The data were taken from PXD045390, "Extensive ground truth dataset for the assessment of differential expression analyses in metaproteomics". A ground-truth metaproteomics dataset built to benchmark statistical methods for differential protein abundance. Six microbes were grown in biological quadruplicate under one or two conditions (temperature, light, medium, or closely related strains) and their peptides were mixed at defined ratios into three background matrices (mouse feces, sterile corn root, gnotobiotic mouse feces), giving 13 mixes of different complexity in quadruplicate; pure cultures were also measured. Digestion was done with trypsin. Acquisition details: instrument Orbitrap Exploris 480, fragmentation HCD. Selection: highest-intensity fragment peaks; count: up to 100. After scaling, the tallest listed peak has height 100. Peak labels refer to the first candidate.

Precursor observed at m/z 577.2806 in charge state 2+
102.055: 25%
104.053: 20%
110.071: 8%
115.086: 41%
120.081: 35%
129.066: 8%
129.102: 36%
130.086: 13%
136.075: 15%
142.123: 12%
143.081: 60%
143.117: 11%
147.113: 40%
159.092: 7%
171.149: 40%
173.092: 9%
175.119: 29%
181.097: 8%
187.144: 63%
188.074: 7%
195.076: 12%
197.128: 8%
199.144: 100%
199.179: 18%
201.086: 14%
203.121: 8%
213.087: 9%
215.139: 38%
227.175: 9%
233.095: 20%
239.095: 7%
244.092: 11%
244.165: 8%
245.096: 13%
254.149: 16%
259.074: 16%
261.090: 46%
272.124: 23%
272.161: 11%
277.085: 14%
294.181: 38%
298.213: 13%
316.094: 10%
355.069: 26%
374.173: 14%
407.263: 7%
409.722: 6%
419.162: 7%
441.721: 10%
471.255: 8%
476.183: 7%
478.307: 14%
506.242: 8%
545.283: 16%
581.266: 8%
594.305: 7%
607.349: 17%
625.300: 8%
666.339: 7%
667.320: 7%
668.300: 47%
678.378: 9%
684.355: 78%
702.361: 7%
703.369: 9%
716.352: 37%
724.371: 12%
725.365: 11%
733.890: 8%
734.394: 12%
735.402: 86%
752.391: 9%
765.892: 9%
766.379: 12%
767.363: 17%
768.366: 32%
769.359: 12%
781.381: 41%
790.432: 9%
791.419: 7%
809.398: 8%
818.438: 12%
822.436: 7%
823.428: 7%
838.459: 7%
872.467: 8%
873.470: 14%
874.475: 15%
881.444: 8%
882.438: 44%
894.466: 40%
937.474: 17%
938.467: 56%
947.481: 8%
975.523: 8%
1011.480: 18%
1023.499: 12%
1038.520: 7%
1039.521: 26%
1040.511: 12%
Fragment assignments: 147.113 (y1+ +K) | 294.181 (y2+ +F) | 407.263 (y3+ +I) | 478.307 (y4+ +A) | 607.349 (y5+ +E) | 678.378 (y6+ +A) | 735.402 (y7+ +G) | 882.438 (y8+ +M(+15.99)) | 441.721 (y8++) | 1011.480 (y9+ +E) | 506.242 (y9++) | 143.081 (b2+ +AA) | 272.124 (b3+ +E) | 419.162 (b4+ +M(+15.99)) | 476.183 (b5+ +G) | 129.102 (y1-H2O+) | 130.086 (y1-NH3+) | 818.438 (y8-CH4SO+) | 409.722 (y8-CH4SO++) | 947.481 (y9-CH4SO+) | 115.086 (a2+) | 545.283 (precursor-CH4SO++) | 102.055 (E immonium) | 104.053 (M immonium) | 120.081 (F immonium)
Match: AAEM(+15.99)GAEAIFK
Reliability: 0.99
Could also be: -
Modifications: oxidation on M4
Calculated monoisotopic mass: 1152.5485 Da
Error: -1.6 ppm
Backbone bonds with an ion: 9 of 10
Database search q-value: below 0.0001
Observed mass: 1152.547 Da
Order not fixed by the main ion series: none